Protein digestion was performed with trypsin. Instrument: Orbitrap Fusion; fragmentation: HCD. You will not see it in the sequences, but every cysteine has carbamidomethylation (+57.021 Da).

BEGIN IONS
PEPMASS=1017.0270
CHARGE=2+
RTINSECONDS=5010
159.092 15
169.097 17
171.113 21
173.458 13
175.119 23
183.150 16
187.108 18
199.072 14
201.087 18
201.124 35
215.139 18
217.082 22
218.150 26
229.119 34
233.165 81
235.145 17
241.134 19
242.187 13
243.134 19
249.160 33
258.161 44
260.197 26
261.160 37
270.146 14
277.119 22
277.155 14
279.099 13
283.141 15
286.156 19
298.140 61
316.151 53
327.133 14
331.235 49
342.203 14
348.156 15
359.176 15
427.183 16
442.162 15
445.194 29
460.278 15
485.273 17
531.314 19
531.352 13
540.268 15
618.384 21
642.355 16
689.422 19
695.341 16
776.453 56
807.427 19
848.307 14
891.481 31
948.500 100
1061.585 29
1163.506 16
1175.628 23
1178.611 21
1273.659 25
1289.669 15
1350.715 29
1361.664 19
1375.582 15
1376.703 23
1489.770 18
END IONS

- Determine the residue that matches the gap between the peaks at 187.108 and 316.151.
  The gap equals 129.043 and corresponds to glutamate (E), which has a residue mass of 129.043.

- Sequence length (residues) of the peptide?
  Length: 20 residues.

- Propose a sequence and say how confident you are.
  VSEVELSNNIGN(+0.98)SASSLLAK
ID confidence: 0.98
Next best: -

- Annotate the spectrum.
  218.150 y2 +AK
331.235 y3 +L
531.352 y5 +SL
618.384 y6 +S
689.422 y7 +A
776.453 y8 +S
891.481 y9 +N(+0.98)
948.500 y10 +G
1061.585 y11 +I
1175.628 y12 +N
1289.669 y13 +N
1376.703 y14 +S
187.108 b2 +VS
316.151 b3 +E
201.124 y2-NH3
169.097 b2-H2O
298.140 b3-H2O
342.203 internal VEL
445.194 internal SEVE

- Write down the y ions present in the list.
  y2, y3, y5, y6, y7, y8, y9, y10, y11, y12, y13 and y14.

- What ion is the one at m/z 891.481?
  m/z 891.481 is due to y9, that is, the last 9 residues (NSASSLLAK), charge 1+.